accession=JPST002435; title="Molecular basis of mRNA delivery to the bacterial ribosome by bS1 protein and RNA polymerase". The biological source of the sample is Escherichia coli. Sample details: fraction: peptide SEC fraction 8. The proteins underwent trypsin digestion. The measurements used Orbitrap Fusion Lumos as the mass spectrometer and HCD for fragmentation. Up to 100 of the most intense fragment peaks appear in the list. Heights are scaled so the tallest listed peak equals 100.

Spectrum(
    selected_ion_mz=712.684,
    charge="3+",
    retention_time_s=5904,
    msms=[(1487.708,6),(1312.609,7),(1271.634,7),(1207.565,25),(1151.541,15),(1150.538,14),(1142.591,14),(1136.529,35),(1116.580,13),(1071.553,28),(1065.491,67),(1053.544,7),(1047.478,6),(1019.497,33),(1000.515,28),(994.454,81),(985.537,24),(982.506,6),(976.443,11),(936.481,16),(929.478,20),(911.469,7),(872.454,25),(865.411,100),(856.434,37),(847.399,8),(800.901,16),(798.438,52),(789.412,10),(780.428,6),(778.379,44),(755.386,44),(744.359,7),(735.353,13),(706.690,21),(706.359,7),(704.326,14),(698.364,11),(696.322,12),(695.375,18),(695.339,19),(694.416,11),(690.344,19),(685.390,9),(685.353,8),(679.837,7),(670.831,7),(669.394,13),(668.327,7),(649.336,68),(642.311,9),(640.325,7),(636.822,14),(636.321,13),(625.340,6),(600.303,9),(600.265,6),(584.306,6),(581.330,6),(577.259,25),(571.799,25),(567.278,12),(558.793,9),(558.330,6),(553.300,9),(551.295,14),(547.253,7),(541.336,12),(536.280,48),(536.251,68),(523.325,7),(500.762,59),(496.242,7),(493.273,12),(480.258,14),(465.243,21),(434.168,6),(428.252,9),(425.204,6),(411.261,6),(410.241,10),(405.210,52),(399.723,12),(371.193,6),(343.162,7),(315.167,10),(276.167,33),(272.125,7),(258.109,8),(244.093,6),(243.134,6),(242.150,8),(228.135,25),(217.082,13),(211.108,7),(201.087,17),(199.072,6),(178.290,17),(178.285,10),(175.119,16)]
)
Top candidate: VQSILQEMAAAESEIMETR
Probability: 99%
Formula: C88H150N24O33S2 | Theoretical neutral mass: 2135.0239 Da | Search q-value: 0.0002 | Species: Escherichia coli | Precursor neutral mass: 2135.030 Da
Assignments: y1 (175.12) | int(ES-H2O) (199.07) | int(AE) (201.09) | b2-NH3 (211.11) | int(ES) (217.08) | b2 (228.14) | int(LQ) (242.15) | int(EI) (243.13) | int(QE) (258.11) | int(AAE) (272.13) | y2 (276.17) | b3 (315.17) | int(AAAE) (343.16) | int(LQE) (371.19) | y3 (405.21) | b4-H2O (410.24) | b4 (428.25) | b5-H2O (523.33) | y4 (536.25) | b5 (541.34) | y5 (649.34) | b6 (669.39) | y6 (778.38) | b7-H2O (780.43) | b7 (798.44) | y7-H2O (847.40) | y7 (865.41) | b8-H2O (911.47) | b8 (929.48) | y8-H2O (976.44) | b9-H2O (982.51) | y8 (994.45) | b9 (1000.52) | y9-H2O (1047.48) | b10-H2O (1053.54) | y9 (1065.49) | b10 (1071.55) | y10 (1136.53) | b11 (1142.59) | y11 (1207.57) | b12 (1271.63) | b14 (1487.71)